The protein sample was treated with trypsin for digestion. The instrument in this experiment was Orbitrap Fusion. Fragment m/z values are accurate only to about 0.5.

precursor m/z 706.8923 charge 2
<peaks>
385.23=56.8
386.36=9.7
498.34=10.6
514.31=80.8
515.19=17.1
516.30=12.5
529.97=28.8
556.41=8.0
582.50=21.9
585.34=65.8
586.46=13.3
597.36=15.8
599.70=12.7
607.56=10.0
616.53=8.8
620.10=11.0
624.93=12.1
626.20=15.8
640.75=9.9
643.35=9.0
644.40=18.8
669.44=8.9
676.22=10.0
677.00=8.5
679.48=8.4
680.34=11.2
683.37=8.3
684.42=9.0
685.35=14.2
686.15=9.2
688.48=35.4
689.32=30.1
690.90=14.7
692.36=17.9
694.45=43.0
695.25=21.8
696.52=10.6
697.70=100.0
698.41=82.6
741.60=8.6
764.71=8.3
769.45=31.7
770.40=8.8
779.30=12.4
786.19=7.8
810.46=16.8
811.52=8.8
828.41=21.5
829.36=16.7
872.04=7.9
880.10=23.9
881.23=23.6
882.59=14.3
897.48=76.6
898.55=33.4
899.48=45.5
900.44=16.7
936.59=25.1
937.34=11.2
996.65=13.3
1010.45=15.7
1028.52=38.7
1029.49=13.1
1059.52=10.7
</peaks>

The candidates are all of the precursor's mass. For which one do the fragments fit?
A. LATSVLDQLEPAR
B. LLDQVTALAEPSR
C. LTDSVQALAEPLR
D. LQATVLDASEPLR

The answer is C. b and y ions that find a matching peak: 2 for A, 1 for B, 14 for C and 8 for D.

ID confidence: 99%
Peak annotations: 385.23 y3; 514.31 y4; 585.34 y5; 698.41 y6; 769.45 y7; 897.48 y8; 996.65 y9; 516.30 b5; 644.40 b6; 828.41 b8; 899.48 b9; 1028.52 b10; 498.34 b5-18; 810.46 b8-18; 1010.45 b10-18; 697.70 precursor-18(2+); 386.36 y3 13C; 515.19 y4 13C; 586.46 y5 13C; 770.40 y7 13C; 811.52 b8-18 13C; 898.55 y8 13C; 900.44 b9 13C; 1029.49 b10 13C